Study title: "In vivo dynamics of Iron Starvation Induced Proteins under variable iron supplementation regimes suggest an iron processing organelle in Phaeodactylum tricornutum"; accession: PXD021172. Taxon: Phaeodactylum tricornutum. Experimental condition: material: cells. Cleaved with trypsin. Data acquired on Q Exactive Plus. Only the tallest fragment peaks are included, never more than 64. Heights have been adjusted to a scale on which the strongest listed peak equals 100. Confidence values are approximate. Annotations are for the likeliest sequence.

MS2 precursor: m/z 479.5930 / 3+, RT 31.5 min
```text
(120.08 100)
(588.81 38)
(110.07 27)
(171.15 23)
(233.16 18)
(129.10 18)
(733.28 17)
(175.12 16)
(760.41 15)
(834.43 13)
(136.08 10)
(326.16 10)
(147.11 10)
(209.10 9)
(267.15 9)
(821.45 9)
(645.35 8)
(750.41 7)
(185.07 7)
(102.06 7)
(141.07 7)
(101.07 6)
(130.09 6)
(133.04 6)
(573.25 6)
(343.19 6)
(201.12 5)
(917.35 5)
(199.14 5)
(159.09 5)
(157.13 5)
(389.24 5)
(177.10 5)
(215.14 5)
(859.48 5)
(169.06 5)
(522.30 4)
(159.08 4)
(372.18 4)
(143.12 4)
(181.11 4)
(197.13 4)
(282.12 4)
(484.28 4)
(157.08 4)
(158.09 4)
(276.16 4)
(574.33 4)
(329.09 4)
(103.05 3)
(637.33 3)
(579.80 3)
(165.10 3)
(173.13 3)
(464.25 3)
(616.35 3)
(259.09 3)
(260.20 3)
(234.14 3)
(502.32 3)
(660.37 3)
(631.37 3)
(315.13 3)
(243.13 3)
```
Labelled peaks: y1 +R = 175.12, y4 +TST = 464.25, y8 = 834.43, y10++ +WR = 588.81, y11++ +I = 645.35, y1-NH3 = 158.09, y10-H2O++ = 579.80, a2 = 233.16, imm(F) = 120.08, imm(W) = 159.09
Suggested sequence: FIWRPTATTSTR (strong)
Monoisotopic mass: 1435.7572 Da; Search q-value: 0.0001; From protein: tRNA(Phe) (4-demethylwyosine(37)-C(7)) aminocarboxypropyltransferase (PTTT1_LOCUS16734, A0A8J9X5J2); Residues: 368-379; Species: Phaeodactylum tricornutum; Neutral mass: 1435.757 Da; Stretches of unproven order: W3-R4, P5-T8, T9-T11
Probable co-eluting peptide: VVEEILEK (2+), giving y1 = 147.11, b2 = 199.14, y3 = 389.24, y4 = 502.32, y5 = 631.37, y6 = 760.41, y7 = 859.48